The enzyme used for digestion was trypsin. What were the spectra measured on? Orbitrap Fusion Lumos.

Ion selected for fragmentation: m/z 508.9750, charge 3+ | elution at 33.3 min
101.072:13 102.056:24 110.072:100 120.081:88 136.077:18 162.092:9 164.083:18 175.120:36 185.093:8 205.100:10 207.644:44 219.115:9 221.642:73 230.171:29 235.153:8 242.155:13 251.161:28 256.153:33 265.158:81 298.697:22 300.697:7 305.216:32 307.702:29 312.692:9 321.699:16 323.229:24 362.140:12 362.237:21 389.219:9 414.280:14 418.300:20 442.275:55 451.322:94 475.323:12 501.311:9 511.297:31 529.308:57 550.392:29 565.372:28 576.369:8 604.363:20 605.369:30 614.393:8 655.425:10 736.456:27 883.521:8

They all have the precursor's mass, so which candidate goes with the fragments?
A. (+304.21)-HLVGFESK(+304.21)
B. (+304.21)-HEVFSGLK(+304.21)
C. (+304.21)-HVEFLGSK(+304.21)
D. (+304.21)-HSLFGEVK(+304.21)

(+304.21)-HSLFGEVK(+304.21), candidate D.

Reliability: 0.98
Fragment ions: 102.056: imm(E) | 110.072: imm(H) | 120.081: imm(F) | 205.100: FG internal | 221.642: b1++ | 256.153: b2-H2O++ | 265.158: b2++ | 305.216: whole tag | 312.692: b3-H2O++ | 321.699: b3++ | 414.280: a1+ | 442.275: b1+ | 451.322: y1+ | 501.311: a2+ | 511.297: b2-H2O+ | 529.308: b2+ | 550.392: y2+ | 614.393: a3+ | 736.456: y4+ | 883.521: y5+